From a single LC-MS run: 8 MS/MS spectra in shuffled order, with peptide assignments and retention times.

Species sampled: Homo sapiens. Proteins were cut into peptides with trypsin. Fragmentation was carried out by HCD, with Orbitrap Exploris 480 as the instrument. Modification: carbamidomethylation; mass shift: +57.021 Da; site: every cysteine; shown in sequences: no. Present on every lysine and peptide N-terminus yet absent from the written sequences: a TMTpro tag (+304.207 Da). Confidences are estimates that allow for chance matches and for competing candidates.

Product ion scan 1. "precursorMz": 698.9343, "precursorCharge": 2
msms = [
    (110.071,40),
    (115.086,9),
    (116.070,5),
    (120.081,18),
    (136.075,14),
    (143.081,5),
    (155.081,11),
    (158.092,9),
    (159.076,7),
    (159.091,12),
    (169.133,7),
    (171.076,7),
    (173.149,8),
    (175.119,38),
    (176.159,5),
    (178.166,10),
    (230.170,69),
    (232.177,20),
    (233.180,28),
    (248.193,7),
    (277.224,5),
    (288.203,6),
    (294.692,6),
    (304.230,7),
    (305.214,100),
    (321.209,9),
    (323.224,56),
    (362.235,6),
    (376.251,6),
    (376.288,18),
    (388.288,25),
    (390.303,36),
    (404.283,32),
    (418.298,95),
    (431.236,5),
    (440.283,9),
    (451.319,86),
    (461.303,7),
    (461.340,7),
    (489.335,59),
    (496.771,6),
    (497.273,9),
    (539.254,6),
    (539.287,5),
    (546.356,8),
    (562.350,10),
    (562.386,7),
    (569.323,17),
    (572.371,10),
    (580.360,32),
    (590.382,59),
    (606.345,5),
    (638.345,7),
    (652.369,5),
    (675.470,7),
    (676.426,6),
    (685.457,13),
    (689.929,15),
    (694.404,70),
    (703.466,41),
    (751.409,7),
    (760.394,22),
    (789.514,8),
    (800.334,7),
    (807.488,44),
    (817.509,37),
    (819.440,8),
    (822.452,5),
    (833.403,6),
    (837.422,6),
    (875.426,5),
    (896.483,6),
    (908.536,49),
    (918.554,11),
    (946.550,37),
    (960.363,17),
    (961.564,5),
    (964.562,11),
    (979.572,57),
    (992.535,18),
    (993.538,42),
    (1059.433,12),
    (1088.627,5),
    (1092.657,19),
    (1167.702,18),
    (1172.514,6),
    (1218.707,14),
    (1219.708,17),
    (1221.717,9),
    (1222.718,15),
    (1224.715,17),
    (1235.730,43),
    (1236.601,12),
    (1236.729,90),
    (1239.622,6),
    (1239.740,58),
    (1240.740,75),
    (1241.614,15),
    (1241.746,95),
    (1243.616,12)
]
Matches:
1) LATLNEK - very high, 99%
Marked peaks: 451.319 = y1, 580.360 = y2, 694.404 = y3, 807.488 = y4, 908.536 = y5, 979.572 = y6, 418.298 = b1, 489.335 = b2, 590.382 = b3, 703.466 = b4, 817.509 = b5, 946.550 = b6, 562.350 = y2-H2O, 961.564 = y6-H2O, 572.371 = b3-H2O, 685.457 = b4-H2O, 390.303 = a1, 461.340 = a2, 562.386 = a3, 675.470 = a4, 789.514 = a5, 918.554 = a6, 689.929 = p-H2O(2+), 305.214 = whole tag
Retention time: 65.0 min

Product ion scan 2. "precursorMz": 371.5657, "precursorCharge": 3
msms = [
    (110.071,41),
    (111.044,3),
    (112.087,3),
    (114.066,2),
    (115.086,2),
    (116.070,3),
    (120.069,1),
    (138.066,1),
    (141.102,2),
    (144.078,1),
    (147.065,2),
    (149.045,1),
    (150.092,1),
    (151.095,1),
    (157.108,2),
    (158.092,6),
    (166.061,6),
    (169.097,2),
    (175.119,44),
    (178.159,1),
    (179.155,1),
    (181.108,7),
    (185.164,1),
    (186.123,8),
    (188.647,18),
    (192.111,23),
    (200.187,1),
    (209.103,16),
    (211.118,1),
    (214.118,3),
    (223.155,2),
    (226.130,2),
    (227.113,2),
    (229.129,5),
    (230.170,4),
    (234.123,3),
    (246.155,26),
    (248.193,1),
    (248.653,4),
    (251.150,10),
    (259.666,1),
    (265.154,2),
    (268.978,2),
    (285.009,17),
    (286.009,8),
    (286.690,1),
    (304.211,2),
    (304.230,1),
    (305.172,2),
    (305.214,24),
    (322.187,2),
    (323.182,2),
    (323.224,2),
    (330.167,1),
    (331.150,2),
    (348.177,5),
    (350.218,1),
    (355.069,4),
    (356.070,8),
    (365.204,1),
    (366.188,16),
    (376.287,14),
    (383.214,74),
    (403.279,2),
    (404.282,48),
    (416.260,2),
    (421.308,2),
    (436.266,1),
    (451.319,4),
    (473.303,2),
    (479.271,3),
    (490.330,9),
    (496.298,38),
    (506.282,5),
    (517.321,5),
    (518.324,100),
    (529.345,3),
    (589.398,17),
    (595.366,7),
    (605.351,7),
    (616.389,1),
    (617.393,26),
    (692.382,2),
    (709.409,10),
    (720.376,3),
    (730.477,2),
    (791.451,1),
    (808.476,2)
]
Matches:
1) VNVIHAR - very high, 99%
Marked peaks: 175.119 = y1, 246.155 = y2, 383.214 = y3, 192.111 = y3(2+), 496.298 = y4, 248.653 = y4(2+), 595.366 = y5, 709.409 = y6, 404.282 = b1, 518.324 = b2, 617.393 = b3, 730.477 = b4, 157.108 = y1-H2O, 158.092 = y1-NH3, 229.129 = y2-NH3, 365.204 = y3-H2O, 366.188 = y3-NH3, 479.271 = y4-NH3, 692.382 = y6-NH3, 376.287 = a1, 490.330 = a2, 589.398 = a3, 181.108 = internal HA-CO, 186.123 = internal NV-CO, 209.103 = internal HA, 214.118 = internal NV, 223.155 = internal IH-CO, 251.150 = internal IH, 322.187 = internal IHA, 350.218 = internal VIH, 110.071 = immonium H, 112.087 = immonium R-NH3, 305.214 = whole tag
Retention time: 36.7 min

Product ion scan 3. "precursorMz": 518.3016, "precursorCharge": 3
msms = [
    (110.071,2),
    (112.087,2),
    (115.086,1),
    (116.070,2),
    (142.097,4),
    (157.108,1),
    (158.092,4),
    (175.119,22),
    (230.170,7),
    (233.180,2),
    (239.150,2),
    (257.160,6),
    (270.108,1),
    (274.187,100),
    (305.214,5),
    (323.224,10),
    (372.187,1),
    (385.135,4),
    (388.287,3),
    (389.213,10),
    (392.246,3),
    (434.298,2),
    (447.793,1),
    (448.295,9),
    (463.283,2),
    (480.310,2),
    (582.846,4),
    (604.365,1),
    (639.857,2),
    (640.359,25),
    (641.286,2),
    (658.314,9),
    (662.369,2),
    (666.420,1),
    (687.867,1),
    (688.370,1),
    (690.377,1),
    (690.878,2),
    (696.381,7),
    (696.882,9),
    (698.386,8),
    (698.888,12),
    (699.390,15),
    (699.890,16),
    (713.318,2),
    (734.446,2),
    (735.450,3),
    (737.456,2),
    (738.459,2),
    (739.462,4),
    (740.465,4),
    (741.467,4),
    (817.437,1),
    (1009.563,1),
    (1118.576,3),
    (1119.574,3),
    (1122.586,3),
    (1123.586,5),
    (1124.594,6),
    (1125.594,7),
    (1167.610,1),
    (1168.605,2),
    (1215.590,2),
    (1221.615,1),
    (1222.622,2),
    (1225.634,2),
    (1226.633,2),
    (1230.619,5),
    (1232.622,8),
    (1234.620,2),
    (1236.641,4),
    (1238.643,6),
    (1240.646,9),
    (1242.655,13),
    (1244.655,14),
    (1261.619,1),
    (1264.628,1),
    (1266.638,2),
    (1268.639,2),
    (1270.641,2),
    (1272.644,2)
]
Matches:
1) SAKPGDDVR - very high, 99%
Marked peaks: 175.119 = y1, 274.187 = y2, 389.213 = y3, 658.314 = y6, 392.246 = b1, 463.283 = b2, 448.295 = b3(2+), 582.846 = b6(2+), 640.359 = b7(2+), 157.108 = y1-H2O, 158.092 = y1-NH3, 257.160 = y2-NH3, 372.187 = y3-NH3, 641.286 = y6-NH3, 270.108 = internal PGD, 385.135 = internal PGDD, 112.087 = immonium R-NH3, 305.214 = whole tag
Retention time: 31.9 min

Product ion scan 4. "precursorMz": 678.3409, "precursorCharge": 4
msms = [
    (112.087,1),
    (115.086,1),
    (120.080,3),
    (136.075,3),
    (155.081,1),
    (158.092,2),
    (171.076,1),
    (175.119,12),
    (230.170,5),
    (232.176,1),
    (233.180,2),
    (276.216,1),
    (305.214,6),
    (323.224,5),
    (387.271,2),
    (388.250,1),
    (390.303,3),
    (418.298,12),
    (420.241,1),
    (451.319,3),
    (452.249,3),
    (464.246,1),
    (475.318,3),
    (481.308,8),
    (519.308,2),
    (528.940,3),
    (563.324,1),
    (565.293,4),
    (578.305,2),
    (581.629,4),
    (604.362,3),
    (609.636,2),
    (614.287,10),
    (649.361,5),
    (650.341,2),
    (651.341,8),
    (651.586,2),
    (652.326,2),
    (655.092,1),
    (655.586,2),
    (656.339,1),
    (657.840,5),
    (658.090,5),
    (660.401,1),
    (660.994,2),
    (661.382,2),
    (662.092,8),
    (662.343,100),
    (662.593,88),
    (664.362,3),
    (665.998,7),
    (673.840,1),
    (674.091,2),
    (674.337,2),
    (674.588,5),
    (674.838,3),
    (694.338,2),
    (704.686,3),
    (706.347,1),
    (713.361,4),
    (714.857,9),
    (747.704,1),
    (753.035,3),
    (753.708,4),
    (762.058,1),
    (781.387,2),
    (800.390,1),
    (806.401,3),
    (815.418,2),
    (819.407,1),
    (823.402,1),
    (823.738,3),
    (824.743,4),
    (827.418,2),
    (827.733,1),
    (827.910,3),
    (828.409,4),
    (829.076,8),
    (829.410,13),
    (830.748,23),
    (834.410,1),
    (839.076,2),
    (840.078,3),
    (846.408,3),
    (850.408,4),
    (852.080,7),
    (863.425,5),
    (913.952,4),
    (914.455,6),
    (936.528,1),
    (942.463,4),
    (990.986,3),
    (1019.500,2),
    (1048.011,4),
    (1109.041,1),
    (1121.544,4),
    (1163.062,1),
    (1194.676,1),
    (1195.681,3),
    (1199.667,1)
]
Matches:
1) M(ox)FGGPGTASRPSSSRSYVTTSTR - very high, 99%
Marked peaks: 175.119 = y1, 464.246 = y4, 565.293 = y5, 664.362 = y6, 827.418 = y7, 914.455 = y8, 714.857 = y13(2+), 528.940 = y14(3+), 581.629 = y16(3+), 704.686 = y21(3+), 753.708 = y22(3+), 452.249 = b1, 656.339 = b3, 713.361 = b4, 942.463 = b16(2+), 158.092 = y1-NH3, 706.347 = y13-NH3(2+), 827.910 = y15-NH3(2+), 863.425 = y16-NH3(2+), 913.952 = y17-NH3(2+), 990.986 = y19-NH3(2+), 1019.500 = y20-NH3(2+), 1048.011 = y21-NH3(2+), 1121.544 = y22-NH3(2+), 649.361 = b4-CH4SO, 662.343 = p-CH4SO(4+), 673.840 = p-H2O(4+), 674.091 = p-NH3(4+), 112.087 = immonium R-NH3, 120.080 = immonium F, 136.075 = immonium Y, 305.214 = whole tag, 662.593 = p-CH4SO(4+) 13C, 674.337 = p-NH3(4+) 13C, 674.588 = p-NH3(4+) 13C2, 674.838 = p-NH3(4+) 13C3, 828.409 = y15-NH3(2+) 13C
Retention time: 37.8 min

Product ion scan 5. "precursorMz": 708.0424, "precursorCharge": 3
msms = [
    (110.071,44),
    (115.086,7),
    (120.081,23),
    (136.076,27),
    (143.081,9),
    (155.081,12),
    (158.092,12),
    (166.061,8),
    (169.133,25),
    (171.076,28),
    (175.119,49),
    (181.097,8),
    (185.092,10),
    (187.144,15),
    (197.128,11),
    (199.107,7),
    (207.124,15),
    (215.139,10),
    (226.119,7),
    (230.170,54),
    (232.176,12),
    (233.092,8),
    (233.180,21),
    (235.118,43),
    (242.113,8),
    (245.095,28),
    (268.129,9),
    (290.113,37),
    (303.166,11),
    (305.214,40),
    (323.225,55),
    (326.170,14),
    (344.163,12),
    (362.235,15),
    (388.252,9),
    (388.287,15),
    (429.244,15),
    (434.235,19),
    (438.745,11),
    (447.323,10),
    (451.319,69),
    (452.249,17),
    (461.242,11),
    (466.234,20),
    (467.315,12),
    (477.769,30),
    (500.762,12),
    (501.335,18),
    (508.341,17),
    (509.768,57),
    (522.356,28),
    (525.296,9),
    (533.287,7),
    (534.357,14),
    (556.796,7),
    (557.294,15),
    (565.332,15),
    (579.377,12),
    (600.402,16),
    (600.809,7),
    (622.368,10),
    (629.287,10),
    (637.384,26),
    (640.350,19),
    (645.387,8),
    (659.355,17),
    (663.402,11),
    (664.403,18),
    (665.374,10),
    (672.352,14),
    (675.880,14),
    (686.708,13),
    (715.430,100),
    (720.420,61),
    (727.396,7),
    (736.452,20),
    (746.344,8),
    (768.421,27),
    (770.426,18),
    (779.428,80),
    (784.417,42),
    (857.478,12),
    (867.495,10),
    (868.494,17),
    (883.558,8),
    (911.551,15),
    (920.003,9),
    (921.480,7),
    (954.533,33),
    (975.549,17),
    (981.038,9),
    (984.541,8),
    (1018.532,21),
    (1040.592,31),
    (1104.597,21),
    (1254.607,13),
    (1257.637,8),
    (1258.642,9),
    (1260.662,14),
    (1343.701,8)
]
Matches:
1) M(ox)IVDPVEPHGEM(ox)K - very high, 99%
Marked peaks: 451.319 = y1, 727.396 = y3, 784.417 = y4, 921.480 = y5, 461.242 = y5(2+), 1018.532 = y6, 509.768 = y6(2+), 1343.701 = y9, 672.352 = y9(2+), 452.249 = b1, 565.332 = b2, 664.403 = b3, 779.428 = b4, 975.549 = b6, 1104.597 = b7, 534.357 = y2-CH4SO, 663.402 = y3-CH4SO, 720.420 = y4-CH4SO, 857.478 = y5-CH4SO, 429.244 = y5-CH4SO(2+), 954.533 = y6-CH4SO, 477.769 = y6-CH4SO(2+), 500.762 = y6-H2O(2+), 640.350 = y9-CH4SO(2+), 501.335 = b2-CH4SO, 600.402 = b3-CH4SO, 715.430 = b4-CH4SO, 911.551 = b6-CH4SO, 1040.592 = b7-CH4SO, 686.708 = p-CH4SO(3+), 326.170 = internal PVE, 110.071 = immonium H, 305.214 = whole tag
Retention time: 56.0 min

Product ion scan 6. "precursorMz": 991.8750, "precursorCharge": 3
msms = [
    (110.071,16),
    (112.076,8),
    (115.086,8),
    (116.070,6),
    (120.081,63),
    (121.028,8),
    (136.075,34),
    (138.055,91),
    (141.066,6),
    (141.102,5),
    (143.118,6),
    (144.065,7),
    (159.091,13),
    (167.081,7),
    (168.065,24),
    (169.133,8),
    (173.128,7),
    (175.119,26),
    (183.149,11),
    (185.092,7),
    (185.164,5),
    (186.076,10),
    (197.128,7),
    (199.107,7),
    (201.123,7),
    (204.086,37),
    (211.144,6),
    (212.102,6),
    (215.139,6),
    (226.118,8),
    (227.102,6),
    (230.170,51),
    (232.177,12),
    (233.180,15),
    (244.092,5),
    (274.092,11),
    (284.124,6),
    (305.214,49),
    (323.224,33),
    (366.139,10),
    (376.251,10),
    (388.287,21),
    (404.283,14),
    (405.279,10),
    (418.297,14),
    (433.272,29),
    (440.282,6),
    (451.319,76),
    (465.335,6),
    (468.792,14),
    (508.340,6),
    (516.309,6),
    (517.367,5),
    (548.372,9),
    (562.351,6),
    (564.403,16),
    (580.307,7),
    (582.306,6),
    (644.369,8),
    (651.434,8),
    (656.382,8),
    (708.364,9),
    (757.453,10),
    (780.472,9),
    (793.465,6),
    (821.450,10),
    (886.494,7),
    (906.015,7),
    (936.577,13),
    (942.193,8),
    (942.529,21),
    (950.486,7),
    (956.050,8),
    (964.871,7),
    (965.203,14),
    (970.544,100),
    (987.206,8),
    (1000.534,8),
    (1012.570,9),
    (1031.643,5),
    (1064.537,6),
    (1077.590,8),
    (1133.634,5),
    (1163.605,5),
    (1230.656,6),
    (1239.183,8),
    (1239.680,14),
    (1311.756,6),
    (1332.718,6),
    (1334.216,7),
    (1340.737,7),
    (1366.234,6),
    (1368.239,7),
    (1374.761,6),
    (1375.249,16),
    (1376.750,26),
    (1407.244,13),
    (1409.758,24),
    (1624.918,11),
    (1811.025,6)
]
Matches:
1) QM(ox)QLENVSVALEFLDRESIK - very high, 99%
Marked peaks: 451.319 = y1, 564.403 = y2, 651.434 = y3, 780.472 = y4, 936.577 = y5, 468.792 = y5(2+), 1311.756 = y8, 656.382 = y8(2+), 1624.918 = y11, 1811.025 = y13, 906.015 = y13(2+), 1012.570 = y15(2+), 1133.634 = y17(2+), 433.272 = b1, 580.307 = b2, 708.364 = b3, 821.450 = b4, 950.486 = b5, 1064.537 = b6, 1163.605 = b7, 516.309 = b2-CH4SO, 644.369 = b3-CH4SO, 757.453 = b4-CH4SO, 886.494 = b5-CH4SO, 1000.534 = b6-CH4SO, 405.279 = a1, 970.544 = p-CH4SO(3+), 120.081 = immonium F, 305.214 = whole tag
Retention time: 102.4 min

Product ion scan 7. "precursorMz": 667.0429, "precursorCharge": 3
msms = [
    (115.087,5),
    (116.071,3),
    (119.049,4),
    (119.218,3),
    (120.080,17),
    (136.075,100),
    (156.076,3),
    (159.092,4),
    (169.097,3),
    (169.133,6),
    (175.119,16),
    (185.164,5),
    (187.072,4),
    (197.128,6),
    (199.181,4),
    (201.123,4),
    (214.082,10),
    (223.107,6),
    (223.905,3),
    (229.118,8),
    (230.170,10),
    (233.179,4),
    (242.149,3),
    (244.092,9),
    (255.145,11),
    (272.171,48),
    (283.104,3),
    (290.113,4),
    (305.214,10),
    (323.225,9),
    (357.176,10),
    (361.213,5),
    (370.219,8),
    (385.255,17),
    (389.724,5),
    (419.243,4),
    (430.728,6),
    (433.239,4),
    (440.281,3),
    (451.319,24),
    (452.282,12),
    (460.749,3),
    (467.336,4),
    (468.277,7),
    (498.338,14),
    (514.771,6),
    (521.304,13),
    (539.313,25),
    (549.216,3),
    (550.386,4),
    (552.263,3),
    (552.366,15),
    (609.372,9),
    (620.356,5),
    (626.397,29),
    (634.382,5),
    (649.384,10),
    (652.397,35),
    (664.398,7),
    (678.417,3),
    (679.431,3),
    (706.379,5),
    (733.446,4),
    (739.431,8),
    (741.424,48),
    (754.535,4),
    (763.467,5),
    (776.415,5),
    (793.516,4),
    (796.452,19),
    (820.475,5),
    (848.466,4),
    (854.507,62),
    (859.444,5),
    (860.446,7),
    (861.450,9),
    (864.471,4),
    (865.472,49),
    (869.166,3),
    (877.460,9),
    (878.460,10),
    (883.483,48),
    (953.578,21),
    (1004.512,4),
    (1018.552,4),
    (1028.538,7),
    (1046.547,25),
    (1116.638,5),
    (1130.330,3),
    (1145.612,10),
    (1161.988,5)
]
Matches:
1) FSISGSYVLDQILPR - very high, 99%
Marked peaks: 175.119 = y1, 272.171 = y2, 385.255 = y3, 498.338 = y4, 626.397 = y5, 741.424 = y6, 854.507 = y7, 953.578 = y8, 1116.638 = y9, 452.282 = b1, 539.313 = b2, 652.397 = b3, 739.431 = b4, 796.452 = b5, 883.483 = b6, 1046.547 = b7, 1145.612 = b8, 255.145 = y2-NH3, 609.372 = y5-NH3, 419.243 = y7-NH3(2+), 521.304 = b2-H2O, 634.382 = b3-H2O, 865.472 = b6-H2O, 1028.538 = b7-H2O, 1018.552 = a7, 201.123 = internal SI, 229.118 = internal LD, 242.149 = internal QI, 244.092 = internal DQ, 357.176 = internal LDQ, 120.080 = immonium F, 136.075 = immonium Y, 305.214 = whole tag
Retention time: 104.6 min

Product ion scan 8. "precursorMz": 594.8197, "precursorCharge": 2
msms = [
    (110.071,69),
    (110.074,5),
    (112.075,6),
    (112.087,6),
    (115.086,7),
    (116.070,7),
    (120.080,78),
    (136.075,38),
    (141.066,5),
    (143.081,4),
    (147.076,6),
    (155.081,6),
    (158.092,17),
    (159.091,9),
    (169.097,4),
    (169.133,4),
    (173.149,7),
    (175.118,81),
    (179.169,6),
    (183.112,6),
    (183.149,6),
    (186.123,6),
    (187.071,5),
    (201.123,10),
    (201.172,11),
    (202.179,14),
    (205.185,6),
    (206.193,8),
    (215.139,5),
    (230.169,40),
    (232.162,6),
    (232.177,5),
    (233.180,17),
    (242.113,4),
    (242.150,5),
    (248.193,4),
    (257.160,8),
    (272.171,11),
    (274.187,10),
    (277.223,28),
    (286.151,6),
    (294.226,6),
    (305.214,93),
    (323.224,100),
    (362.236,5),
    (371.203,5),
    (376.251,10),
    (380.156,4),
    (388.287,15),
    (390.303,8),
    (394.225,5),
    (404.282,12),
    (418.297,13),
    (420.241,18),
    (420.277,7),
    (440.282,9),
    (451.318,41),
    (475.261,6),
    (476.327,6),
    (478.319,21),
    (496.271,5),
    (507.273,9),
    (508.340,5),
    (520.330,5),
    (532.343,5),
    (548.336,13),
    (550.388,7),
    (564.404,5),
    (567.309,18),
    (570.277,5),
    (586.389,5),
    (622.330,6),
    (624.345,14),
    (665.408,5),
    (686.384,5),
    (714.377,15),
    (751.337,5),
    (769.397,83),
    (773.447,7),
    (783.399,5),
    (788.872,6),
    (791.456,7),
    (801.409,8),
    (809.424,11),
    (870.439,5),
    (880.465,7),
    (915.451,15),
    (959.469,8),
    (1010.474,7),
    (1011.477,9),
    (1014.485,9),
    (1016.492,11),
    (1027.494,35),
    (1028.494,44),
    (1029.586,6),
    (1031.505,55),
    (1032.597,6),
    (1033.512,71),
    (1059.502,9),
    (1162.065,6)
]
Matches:
1) DFFSNVR - very high, 99%
Marked peaks: 175.118 = y1, 274.187 = y2, 475.261 = y4, 622.330 = y5, 769.397 = y6, 420.241 = b1, 567.309 = b2, 714.377 = b3, 801.409 = b4, 915.451 = b5, 158.092 = y1-NH3, 257.160 = y2-NH3, 371.203 = y3-NH3, 783.399 = b4-H2O, 686.384 = a3, 112.087 = immonium R-NH3, 120.080 = immonium F, 305.214 = whole tag
Retention time: 68.4 min